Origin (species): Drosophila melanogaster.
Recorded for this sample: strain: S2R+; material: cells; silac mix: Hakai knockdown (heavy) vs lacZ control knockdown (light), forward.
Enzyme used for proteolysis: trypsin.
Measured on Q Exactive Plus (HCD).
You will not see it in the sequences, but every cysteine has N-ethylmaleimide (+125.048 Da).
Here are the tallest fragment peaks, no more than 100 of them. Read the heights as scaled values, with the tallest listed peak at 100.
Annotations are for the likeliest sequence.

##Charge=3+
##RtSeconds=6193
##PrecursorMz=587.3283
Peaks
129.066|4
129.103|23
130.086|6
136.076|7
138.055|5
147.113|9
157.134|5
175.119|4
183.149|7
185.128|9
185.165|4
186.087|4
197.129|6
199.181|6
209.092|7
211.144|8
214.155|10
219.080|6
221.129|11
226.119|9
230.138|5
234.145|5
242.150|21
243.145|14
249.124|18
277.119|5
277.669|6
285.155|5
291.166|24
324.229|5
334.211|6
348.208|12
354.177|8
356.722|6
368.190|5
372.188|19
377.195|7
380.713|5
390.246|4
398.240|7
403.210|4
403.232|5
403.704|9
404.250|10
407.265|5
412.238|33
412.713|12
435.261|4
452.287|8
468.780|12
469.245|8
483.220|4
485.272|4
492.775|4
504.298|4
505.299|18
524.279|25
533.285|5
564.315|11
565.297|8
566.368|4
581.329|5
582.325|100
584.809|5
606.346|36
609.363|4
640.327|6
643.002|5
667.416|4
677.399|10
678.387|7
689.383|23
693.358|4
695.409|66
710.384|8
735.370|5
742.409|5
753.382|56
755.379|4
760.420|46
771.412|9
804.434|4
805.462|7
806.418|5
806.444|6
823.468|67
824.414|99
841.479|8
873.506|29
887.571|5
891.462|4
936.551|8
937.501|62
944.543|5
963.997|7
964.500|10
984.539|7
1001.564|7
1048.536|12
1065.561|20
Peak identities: 582.33 = b5, 824.41 = y8, 823.47 = b7, 695.41 = b6, 937.50 = y9, 753.38 = y7, 760.42 = y8-CH4SO, 606.35 = y6, 412.24 = b7++, 873.51 = y9-CH4SO, 524.28 = y10-H2O++, 291.17 = y3, 689.38 = y7-CH4SO, 129.10 = y1-H2O, 242.15 = int. IQ, 1065.56 = y10, 372.19 = b3, 505.30 = y5, 243.15 = b2, 1048.54 = y10-NH3, 468.78 = b8++, 412.71 = y8++, 348.21 = b6++, 564.32 = b5-H2O, 404.25 = y4, 214.16 = int. IQ-CO, 677.40 = b6-H2O, 185.13 = int. IA, 147.11 = y1, 226.12 = b2-NH3, 403.70 = y8-H2O++, 211.14 = int. PL, 469.25 = b4, 565.30 = b5-NH3, 936.55 = b8, 452.29 = int. PLIQ, 354.18 = b3-H2O, 183.15 = int. PL-CO, 678.39 = b6-NH3, 1001.56 = y10-CH4SO, 377.20 = y7++, 805.46 = b7-H2O, 806.44 = b7-NH3, 130.09 = y1-NH3, 219.08 = int. AM[Oxidation], 157.13 = int. IA-CO, 234.15 = y2, 324.23 = int. PLI, 380.71 = y8-CH4SO++, 368.19 = y7-H2O++, 735.37 = y7-H2O, 533.29 = y10++, 403.23 = b7-H2O++, 667.42 = a6, 504.30 = b9++
Rank 1: NKEPLIQIAM[Oxidation]TTLGSK
Match confidence: 0.99
Calculated monoisotopic mass: 1758.9550 Da
Mass error: +4.6 ppm
Backbone bonds with an ion: 14 of 15
Neutral mass: 1758.963 Da